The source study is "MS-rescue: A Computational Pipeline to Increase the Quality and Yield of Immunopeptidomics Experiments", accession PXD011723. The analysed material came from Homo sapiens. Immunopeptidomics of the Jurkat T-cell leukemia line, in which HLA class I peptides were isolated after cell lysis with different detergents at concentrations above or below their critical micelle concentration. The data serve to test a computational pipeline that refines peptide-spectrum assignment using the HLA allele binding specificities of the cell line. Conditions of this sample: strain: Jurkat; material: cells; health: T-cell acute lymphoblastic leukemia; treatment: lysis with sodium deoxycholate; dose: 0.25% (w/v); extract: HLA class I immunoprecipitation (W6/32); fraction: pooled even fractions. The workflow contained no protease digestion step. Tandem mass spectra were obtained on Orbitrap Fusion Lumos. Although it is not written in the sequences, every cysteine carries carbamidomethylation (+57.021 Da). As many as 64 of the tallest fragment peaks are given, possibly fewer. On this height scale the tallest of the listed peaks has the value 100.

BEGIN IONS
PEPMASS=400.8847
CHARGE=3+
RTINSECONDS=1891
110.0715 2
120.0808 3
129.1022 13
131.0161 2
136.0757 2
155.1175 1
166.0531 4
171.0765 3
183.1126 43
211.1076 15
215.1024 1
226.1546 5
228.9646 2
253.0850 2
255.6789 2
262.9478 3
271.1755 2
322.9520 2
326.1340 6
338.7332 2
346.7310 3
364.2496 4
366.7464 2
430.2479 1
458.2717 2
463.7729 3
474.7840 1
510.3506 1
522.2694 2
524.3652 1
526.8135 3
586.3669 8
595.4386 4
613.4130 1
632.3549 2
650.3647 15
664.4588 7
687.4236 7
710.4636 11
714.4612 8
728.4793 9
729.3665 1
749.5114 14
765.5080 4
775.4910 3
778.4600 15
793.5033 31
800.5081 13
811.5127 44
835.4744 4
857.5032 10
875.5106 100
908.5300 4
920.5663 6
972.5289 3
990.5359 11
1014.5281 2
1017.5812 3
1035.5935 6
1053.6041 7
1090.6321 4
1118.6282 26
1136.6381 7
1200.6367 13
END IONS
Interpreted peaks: 166.0531 [y1], 253.0850 [y2], 522.2694 [y4], 650.3647 [y5], 778.4600 [y6], 875.5106 [y7], 990.5359 [y8], 211.1076 [b2], 326.1340 [b3], 835.4744 [b7], 474.7840 [b8^2], 1035.5935 [b9], 458.2717 [y4-CH4SO], 586.3669 [y5-CH4SO], 632.3549 [y5-H2O], 714.4612 [y6-CH4SO], 811.5127 [y7-CH4SO], 857.5032 [y7-H2O], 972.5289 [y8-H2O], 1017.5812 [b9-H2O], 183.1126 [a2], 1200.6367 [parent], 215.1024 [int(VD)], 226.1546 [int(PK)], 510.3506 [int(PKKR)], 710.4636 [int(PKKRIS)]
Peptide call: [Gln->pyro-Glu]-QVDPKKRISM[Oxidation], confident
PTMs: cyclisation to pyroglutamate on the N-terminus and oxidation on M10
Precursor mass error: -0.8 ppm
Share of listed intensity explained: 62%
Bonds covered: 8 of 9
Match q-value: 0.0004
Protein match: Maternal embryonic leucine zipper kinase (MELK, Q14680)
Position in protein: 245-254
Species: Homo sapiens
Neutral mass: 1199.632 Da
Order not fixed by the main ion series: Q1-V2